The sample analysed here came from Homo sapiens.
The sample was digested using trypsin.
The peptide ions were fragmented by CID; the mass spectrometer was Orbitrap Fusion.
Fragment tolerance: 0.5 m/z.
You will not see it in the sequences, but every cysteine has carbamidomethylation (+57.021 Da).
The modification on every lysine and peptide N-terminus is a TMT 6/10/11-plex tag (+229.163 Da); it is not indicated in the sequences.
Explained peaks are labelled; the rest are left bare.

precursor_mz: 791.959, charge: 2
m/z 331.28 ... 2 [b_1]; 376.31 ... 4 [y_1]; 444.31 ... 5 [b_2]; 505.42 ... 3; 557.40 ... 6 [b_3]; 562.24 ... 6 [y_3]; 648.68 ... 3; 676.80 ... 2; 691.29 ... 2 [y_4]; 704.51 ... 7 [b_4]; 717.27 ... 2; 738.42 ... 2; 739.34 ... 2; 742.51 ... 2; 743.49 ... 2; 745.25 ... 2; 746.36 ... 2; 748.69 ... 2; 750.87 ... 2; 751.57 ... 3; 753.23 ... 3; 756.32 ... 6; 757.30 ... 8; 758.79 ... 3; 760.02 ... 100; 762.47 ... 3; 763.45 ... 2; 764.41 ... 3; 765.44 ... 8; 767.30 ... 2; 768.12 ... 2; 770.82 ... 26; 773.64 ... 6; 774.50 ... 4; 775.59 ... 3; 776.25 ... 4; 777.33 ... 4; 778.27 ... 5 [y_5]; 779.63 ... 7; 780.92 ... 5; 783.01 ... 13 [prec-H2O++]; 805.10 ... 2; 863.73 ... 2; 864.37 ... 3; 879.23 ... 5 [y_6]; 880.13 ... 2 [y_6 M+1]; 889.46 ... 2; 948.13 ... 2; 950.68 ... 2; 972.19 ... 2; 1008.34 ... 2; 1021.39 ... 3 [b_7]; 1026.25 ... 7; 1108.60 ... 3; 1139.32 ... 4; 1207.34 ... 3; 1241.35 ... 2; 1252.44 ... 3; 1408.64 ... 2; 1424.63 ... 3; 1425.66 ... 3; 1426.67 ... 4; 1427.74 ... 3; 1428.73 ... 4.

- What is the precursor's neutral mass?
  First m/z − 1.00728, then × 2: 1581.903 Da.

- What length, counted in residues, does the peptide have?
  Peptide length = 10 residues.

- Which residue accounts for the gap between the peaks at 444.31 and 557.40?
  The residue mass of leucine or isoleucine (L/I) is 113.08, which matches the gap of 113.09.

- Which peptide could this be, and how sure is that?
  TLLFTSEGEK (near certain, 99%)

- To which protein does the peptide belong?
  Carbonic anhydrase 5B, mitochondrial (CA5B, Q9Y2D0), residues 264 to 273.

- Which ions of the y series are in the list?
  y1, y3, y4, y5 and y6.

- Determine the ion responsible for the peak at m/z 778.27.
  The ion y_5 accounts for m/z 778.27: the last 5 residues (SEGEK), charge 1+.